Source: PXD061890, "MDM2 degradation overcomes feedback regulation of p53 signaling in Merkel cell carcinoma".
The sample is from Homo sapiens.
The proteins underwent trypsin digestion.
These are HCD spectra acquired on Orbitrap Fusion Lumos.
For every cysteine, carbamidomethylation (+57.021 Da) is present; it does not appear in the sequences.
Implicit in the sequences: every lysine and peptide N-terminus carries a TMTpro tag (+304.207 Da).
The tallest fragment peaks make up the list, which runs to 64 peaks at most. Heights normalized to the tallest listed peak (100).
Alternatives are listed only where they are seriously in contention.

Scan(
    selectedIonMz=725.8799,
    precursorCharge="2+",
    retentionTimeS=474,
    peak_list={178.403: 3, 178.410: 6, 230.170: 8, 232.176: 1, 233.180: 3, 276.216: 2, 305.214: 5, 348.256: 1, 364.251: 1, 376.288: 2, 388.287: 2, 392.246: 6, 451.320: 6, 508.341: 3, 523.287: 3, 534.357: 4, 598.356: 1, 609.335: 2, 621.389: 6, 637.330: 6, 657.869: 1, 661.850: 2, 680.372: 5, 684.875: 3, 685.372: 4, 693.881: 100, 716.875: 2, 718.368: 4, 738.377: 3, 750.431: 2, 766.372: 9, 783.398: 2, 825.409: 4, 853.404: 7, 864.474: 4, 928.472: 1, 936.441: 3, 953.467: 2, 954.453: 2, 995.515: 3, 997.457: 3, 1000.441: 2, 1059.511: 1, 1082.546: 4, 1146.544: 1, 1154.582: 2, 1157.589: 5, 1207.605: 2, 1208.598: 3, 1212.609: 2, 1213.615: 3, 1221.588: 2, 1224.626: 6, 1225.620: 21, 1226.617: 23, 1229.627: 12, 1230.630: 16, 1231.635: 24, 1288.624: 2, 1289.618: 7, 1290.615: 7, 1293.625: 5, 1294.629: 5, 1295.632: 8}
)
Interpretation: SMNESM(ox)K (probable, 90%)
PTMs: oxidation on M6
Elemental formula: C47[13C]14H105N11[15N]4O20S2
From protein: Plasminogen receptor (KT) (PLGRKT, Q9HBL7)
Measured neutral mass: 1449.745 Da
Marked peaks: [(693.881, "precursor-CH4SO^2"), (766.372, "b4"), (853.404, "b5"), (451.320, "y1"), (392.246, "b1"), (637.330, "b3"), (621.389, "y3-CH4SO"), (305.214, "intact tag"), (534.357, "y2-CH4SO"), (864.474, "y5-CH4SO"), (825.409, "a5"), (995.515, "y6-CH4SO"), (523.287, "b2"), (936.441, "b6-CH4SO"), (738.377, "a4"), (750.431, "y4-CH4SO"), (609.335, "a3"), (716.875, "precursor-H2O^2"), (1000.441, "b6"), (364.251, "a1"), (1059.511, "y6"), (928.472, "y5"), (598.356, "y2")]